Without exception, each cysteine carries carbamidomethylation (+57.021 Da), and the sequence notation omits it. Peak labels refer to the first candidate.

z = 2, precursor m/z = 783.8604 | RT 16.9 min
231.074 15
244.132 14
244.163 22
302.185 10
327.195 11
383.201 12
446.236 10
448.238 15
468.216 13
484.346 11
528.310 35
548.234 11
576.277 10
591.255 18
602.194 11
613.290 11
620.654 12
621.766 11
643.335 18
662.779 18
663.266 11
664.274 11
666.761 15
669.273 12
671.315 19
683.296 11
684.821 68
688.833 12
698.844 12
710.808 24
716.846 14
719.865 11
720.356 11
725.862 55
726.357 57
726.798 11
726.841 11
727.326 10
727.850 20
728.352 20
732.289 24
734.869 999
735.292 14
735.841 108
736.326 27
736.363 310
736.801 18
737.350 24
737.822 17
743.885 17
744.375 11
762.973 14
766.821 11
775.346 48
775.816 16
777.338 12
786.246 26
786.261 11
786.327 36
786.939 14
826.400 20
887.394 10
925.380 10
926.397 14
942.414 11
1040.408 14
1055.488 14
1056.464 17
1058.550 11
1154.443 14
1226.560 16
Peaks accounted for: y2 at 244.163 | y5 at 528.310 | b11-H3PO4++ at 613.290 | y6 at 643.335 | y11++ at 663.266 | b12++ at 710.808 | p-H3PO4++ at 734.869 | p-NH3++ at 775.346 | b7-H3PO4 at 826.400 | y8 at 887.394
Peptide call: KLS[Phospho]RDEDDNLGPK (0.99)
Modified residues: phosphorylation on S3
Monoisotopic mass: 1565.7087 Da
Share of listed intensity explained: 46%
Bonds covered: 6 of 12
Protein match: Fibroblast growth factor receptor substrate 2 (FRS2, Q8WU20)
Location: 363-375
Species: Homo sapiens
Residues whose order the peaks leave open: K1-L2, S3-D5, E6-D7, N9-G11

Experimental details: Origin (species): Homo sapiens. The proteins had been digested by trypsin. The instrument in this experiment was autoflex.